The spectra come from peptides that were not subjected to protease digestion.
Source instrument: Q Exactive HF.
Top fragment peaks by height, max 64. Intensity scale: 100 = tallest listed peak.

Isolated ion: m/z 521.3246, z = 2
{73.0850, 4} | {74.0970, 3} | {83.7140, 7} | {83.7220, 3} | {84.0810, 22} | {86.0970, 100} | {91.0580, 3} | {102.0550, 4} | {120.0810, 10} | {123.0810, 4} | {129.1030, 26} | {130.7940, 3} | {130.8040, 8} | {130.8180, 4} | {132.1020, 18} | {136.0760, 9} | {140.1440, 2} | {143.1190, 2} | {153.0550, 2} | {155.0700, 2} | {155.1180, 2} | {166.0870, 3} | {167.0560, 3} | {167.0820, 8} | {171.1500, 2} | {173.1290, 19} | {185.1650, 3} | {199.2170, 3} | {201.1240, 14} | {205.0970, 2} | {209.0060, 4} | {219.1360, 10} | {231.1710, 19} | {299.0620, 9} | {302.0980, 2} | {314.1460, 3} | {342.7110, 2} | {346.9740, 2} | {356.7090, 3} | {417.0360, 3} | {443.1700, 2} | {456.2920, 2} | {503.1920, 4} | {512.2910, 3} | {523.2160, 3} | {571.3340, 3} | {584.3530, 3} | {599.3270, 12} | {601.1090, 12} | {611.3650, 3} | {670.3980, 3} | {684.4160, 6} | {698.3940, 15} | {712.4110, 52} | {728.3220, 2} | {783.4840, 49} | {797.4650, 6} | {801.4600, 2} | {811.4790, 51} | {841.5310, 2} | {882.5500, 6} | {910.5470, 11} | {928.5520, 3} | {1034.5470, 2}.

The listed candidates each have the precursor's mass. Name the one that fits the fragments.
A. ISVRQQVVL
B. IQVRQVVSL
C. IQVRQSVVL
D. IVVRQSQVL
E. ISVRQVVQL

Candidate A: ISVRQQVVL. Matched b and y fragment ions: 11 for A, 4 for B, 7 for C, 5 for D and 7 for E.

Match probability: 0.99
Marked peaks:
Imm-L/I 86.10
b6 712.41
b7 811.48
a7 783.48
a2 173.13
y2 231.17
y1 132.10
b2 201.12
b8 910.55
a6 684.42
a8 882.55
b6^2+ 356.71
y8 928.55
b5 584.35
int VRQQ 512.29
y7 841.53
b4 456.29